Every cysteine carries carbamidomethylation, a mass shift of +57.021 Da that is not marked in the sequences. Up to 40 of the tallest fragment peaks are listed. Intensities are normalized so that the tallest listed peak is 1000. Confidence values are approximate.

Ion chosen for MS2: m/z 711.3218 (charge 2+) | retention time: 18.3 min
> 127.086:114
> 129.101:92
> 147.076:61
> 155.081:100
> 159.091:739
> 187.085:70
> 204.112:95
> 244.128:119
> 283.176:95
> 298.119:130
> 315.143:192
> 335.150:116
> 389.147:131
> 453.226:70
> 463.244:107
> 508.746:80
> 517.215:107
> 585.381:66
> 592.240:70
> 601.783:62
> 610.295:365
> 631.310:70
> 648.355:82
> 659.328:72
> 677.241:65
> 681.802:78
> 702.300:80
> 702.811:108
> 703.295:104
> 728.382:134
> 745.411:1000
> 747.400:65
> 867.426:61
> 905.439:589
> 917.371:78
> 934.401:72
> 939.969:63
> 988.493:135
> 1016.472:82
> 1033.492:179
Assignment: SDWQCPGKKRC
Assignment confidence: very strong
PTMs: only the fixed ones | Theoretical neutral mass: 1420.6340 Da | Error: -3.5 ppm | Share of listed intensity explained: 72% | Bonds covered: 7 of 10 | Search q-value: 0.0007 | Protein match: Antileukoproteinase (SLPI, P03973) | Position in protein: 53-63 | Species: Homo sapiens | Precursor neutral mass: 1420.629 Da | Order not shown by the fragments: S1-D2, G7-K8, R10-C11
Peak identities:
745.411 → y6
159.091 → imm. W
905.439 → y7
610.295 → y9++
315.143 → internal WQ
1033.492 → y8
728.382 → y6-NH3
389.147 → b3
335.150 → y2
127.086 → internal PG-CO
702.811 → precursor-NH3++
463.244 → y3
155.081 → internal PG
283.176 → internal PGK
1016.472 → y8-NH3
648.355 → y5
508.746 → y8-NH3++
453.226 → y7++
677.241 → b5
601.783 → y9-NH3++

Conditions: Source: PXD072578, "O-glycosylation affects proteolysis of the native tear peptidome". Sampled organism(s): Homo sapiens. Recorded for this sample: material: tear fluid; extract: endogenous peptides (10 kDa filtrate). The samples were not digested with a protease. Mass spectrometer: Orbitrap Eclipse. Fragmentation method: HCD.